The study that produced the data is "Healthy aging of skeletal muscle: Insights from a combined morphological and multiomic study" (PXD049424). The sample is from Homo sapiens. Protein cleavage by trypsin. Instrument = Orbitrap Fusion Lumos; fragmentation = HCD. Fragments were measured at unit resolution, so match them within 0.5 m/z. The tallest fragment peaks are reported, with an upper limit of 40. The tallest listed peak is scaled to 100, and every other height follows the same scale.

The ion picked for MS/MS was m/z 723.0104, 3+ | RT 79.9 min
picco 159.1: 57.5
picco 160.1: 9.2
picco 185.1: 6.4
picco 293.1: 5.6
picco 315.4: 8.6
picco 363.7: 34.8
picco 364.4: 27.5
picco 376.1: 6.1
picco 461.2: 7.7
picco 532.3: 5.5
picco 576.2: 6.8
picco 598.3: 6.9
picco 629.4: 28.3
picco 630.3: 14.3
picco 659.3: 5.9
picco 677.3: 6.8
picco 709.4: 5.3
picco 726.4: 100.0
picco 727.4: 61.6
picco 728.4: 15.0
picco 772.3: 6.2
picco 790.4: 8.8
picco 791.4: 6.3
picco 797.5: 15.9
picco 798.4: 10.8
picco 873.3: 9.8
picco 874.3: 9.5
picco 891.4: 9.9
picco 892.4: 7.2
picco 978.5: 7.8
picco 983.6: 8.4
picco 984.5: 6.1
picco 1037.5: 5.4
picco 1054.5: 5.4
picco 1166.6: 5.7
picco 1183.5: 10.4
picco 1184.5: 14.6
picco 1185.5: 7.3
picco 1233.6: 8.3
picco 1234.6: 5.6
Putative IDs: {"DPTFDTITYEWAPPGVTQK via the M+1 peak": "tentative"}
Fragment assignments:
* 376.1 = y3 +TQK
* 532.3 = y5 +GV
* 629.4 = y6 +P
* 315.4 = y6^2
* 726.4 = y7 +P
* 363.7 = y7^2
* 797.5 = y8 +A
* 983.6 = y9 +W
* 461.2 = b4
* 576.2 = b5 +D
* 677.3 = b6 +T
* 790.4 = b7 +I
* 891.4 = b8 +T
* 1054.5 = b9 +Y
* 1183.5 = b10 +E
* 709.4 = y7-NH3
* 659.3 = b6-H2O
* 772.3 = b7-H2O
* 873.3 = b8-H2O
* 185.1 = a2
* 159.1 = imm. W
* 630.3 = y6 isotope
* 727.4 = y7 isotope
* 892.4 = b8 isotope
* 984.5 = y9 isotope